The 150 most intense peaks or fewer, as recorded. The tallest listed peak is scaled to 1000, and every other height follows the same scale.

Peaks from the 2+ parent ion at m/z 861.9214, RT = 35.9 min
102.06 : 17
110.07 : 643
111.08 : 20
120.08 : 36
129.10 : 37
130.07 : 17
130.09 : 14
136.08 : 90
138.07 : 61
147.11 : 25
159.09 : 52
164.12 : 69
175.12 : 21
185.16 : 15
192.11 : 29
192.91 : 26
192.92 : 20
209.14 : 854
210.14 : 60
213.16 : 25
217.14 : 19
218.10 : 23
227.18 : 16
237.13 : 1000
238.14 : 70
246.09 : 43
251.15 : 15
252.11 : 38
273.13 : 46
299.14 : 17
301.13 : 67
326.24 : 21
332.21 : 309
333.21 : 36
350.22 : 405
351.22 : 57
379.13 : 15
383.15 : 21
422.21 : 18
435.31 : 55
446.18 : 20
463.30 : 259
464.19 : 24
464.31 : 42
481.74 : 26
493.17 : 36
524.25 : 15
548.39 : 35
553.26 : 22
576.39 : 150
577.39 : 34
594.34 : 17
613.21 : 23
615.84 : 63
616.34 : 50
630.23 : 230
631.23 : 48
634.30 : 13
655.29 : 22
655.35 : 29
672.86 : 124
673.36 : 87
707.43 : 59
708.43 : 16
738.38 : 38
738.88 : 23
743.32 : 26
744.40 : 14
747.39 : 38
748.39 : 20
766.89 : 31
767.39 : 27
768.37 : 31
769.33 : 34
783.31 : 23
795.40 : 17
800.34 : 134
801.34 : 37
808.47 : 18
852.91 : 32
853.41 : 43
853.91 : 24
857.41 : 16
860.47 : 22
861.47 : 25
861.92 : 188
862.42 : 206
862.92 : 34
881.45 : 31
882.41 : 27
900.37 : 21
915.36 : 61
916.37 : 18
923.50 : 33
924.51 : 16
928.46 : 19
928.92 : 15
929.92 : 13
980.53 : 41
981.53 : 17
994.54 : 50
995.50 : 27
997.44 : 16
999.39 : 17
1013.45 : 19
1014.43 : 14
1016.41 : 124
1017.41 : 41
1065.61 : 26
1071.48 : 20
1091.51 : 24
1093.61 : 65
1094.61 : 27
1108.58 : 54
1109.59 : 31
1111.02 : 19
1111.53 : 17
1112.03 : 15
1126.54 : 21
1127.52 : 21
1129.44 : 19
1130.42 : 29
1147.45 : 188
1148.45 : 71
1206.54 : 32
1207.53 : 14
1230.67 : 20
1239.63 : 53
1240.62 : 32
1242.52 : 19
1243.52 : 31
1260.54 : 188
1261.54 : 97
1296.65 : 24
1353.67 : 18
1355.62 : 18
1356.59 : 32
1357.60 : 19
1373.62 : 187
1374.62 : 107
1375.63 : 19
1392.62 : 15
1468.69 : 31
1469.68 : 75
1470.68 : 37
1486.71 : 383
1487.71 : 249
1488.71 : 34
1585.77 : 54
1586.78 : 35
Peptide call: HVIILMTDGLHNMGGD (0.99)
Calculated monoisotopic mass: 1721.8229 Da; Error: +3.1 ppm; Bonds covered: 15 of 15; From protein: Complement factor B (CFB, P00751); Location: 382-397; Protein's organism: Homo sapiens; Observed mass: 1721.828 Da
Fragment annotation: 237.13 b2, 209.14 a2, 110.07 Imm-H, 350.22 b3, 1486.71 y14, 332.21 b3-H2O, 463.30 b4, 1487.71 y14 isotope, 630.23 y6, 862.42 precursor^2 isotope, 1260.54 y12, 1147.45 y11, 861.92 precursor^2, 1373.62 y13, 576.39 b5, 800.34 y8, 672.86 b12^2, 1016.41 y10, 1374.62 y13 isotope, 1261.54 y12 isotope, 673.36 b12^2 isotope, 1469.68 y14-NH3, 1148.45 y11 isotope, 238.14 b2 isotope, 1093.61 b10, 615.84 b11^2, 915.36 y9, 210.14 a2 isotope, 707.43 b6, 351.22 b3 isotope, 435.31 a4, 1585.77 y15, 616.34 b11^2 isotope, 631.23 y6 isotope, 853.41 precursor-NH3^2, 246.09 internal NM, 464.31 b4 isotope, 980.53 b9, 1017.41 y10 isotope, 252.11 internal HN, 738.38 b13^2, 1470.68 y14-NH3 isotope, 801.34 y8 isotope, 493.17 y5, 333.21 b3-H2O isotope, 548.39 a5, 1586.78 y15 isotope, 577.39 b5 isotope, 862.92 precursor^2 2nd isotope, 1488.71 y14 2nd isotope, 923.50 b8, 852.91 precursor-H2O^2, 1356.59 y13-NH3, 766.89 b14^2, 1243.52 y12-NH3, 1468.69 y14-H2O, 1130.42 y11-NH3, 767.39 b14^2 isotope, 1094.61 b10 isotope, 1065.61 a10, 743.32 y7, 213.16 internal VI, 853.91 precursor-NH3^2 isotope, 613.21 y6-NH3, 738.88 b13^2 isotope, 218.10 internal NM-CO, 783.31 y8-NH3, 383.15 internal HNM, 326.24 internal VII, 1230.67 b11, 111.08 Imm-H isotope, 1375.63 y13 2nd isotope, 1242.52 y12-H2O, 1357.60 y13-NH3 isotope, 1129.44 y11-H2O, 916.37 y9 isotope, 422.21 internal GLHN, 1355.62 y13-H2O, 808.47 b7, 999.39 y10-NH3, 981.53 b9 isotope, 795.40 b15^2, 708.43 b6 isotope, 924.51 b8 isotope, 227.18 internal II, 185.16 internal VI-CO, 379.13 y4, 251.15 internal LH

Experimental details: This one is from Homo sapiens. Acquired with HCD fragmentation.